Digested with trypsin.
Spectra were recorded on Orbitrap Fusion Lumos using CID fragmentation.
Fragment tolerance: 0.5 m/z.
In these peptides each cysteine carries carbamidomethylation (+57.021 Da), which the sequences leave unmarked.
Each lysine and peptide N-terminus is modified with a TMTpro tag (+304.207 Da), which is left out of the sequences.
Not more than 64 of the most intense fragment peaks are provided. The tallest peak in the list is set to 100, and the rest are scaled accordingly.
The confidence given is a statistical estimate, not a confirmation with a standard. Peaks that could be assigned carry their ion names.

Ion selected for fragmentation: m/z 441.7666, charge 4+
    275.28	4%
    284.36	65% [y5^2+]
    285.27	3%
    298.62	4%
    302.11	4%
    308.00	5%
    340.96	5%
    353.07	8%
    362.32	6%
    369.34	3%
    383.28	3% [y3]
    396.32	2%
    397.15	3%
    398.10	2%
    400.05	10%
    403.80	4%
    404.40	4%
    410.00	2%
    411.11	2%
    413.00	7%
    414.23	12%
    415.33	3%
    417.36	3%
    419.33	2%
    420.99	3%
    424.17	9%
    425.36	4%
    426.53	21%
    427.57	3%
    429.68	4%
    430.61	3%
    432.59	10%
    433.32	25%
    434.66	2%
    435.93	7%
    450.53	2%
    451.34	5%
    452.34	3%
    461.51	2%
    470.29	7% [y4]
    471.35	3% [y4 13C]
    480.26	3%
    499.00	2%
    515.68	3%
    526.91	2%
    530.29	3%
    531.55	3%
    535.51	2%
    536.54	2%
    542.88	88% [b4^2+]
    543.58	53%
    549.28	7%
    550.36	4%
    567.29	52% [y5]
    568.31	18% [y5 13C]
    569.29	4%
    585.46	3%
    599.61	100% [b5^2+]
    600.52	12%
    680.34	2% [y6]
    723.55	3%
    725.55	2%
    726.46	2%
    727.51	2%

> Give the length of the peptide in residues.
The peptide has 10 residues.

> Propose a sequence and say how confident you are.
KSPYLPSAHR, 99%